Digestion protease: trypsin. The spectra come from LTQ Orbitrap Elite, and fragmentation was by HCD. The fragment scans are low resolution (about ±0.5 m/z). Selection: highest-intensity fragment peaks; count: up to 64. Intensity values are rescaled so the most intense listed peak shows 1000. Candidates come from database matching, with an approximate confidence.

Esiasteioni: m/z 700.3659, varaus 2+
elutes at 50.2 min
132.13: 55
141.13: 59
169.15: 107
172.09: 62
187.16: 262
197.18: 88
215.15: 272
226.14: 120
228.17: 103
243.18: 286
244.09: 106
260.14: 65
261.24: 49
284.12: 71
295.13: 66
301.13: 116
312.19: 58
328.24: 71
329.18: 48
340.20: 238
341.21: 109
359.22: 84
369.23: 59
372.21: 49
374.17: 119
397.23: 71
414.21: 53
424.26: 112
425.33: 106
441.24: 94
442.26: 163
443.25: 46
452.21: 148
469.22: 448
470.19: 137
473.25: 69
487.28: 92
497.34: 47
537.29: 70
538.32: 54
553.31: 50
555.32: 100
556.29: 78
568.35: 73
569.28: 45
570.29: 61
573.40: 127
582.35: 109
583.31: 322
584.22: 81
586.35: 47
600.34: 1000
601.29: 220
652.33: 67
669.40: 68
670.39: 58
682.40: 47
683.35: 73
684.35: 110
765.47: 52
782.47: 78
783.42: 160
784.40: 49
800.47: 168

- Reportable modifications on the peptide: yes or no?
  No.

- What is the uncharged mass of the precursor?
  That works out to 1398.717 Da: (m/z − 1.00728) × 2.

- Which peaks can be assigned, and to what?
  y1 at 132.13, a2 at 187.16, b2-H2O at 197.18, b2 at 215.15, y2-H2O at 243.18, b3 at 328.24, b4-H2O at 424.26, b4 at 442.26, b4 isotope at 443.25, b5-H2O at 555.32, b5 at 573.40, y6-H2O at 582.35, y6-NH3 at 583.31, y6-NH3 isotope at 584.22, y6 at 600.34, y6 isotope at 601.29, y7-NH3 at 682.40, b6-H2O at 683.35, b6-NH3 at 684.35, b7-H2O at 782.47, b7-NH3 at 783.42, b7-NH3 isotope at 784.40, b7 at 800.47

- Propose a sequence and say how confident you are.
  TLLNMQVPAGNEL, probability 99%

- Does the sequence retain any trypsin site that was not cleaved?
  The peptide contains none.

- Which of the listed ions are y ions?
  y1 and y6.

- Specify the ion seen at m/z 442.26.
  What appears at m/z 442.26 is b4, namely the first 4 residues (TLLN), charge 1+.